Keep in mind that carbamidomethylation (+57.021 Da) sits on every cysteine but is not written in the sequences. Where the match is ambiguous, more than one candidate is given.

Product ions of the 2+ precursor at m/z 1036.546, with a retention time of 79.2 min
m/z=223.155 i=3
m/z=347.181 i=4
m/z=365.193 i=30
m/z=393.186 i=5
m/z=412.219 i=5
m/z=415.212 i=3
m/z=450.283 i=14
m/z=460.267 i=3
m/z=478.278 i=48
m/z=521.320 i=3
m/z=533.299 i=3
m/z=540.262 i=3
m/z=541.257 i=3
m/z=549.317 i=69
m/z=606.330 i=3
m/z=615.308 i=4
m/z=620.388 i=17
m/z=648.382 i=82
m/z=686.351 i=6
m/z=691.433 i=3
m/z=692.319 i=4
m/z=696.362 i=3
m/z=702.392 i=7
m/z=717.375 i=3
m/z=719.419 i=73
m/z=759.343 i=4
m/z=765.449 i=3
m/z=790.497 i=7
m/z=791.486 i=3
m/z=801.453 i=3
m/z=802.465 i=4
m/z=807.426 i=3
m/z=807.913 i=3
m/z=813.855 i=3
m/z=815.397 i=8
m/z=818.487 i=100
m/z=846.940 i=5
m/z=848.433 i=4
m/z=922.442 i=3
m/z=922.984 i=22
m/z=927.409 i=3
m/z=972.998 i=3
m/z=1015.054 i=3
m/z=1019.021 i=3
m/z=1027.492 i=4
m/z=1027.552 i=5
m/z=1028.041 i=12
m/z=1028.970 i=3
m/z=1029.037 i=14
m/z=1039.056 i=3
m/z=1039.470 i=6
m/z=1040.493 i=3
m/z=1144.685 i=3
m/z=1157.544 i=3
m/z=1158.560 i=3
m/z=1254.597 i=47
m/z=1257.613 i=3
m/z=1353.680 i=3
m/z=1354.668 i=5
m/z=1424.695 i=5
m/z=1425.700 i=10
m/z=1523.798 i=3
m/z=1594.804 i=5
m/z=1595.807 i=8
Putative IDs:
  LNHLAVAVPNLDEASSFFK 0.99
Calculated monoisotopic mass: 2071.0738 Da
Backbone bonds with an ion: 11 of 18
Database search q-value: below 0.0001
Order not fixed by the main ion series: L1-N2, N10-D12, S15-K19
Explained peaks: {"347.181": "b3-H2O", "365.193": "b3", "450.283": "a4", "460.267": "b4-H2O", "478.278": "b4", "521.320": "a5", "549.317": "b5", "615.308": "y5", "620.388": "a6", "648.382": "b6", "686.351": "y6", "702.392": "b7-NH3", "719.419": "b7", "790.497": "a8", "801.453": "b8-NH3", "807.426": "b16-H2O++", "807.913": "b16-NH3++", "815.397": "y7", "818.487": "b8", "922.984": "y17++", "1027.552": "p-H2O++", "1028.041": "p-NH3++", "1157.544": "y10", "1254.597": "y11", "1353.680": "y12", "1424.695": "y13", "1523.798": "y14", "1594.804": "y15", "1595.807": "y15 isotope"}

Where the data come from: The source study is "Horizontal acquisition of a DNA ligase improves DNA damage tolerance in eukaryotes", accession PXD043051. The sample derives from Adineta vaga. Sample details: material: whole animal soluble protein extract. Digestion enzyme: trypsin. What were the spectra measured on? timsTOF Pro.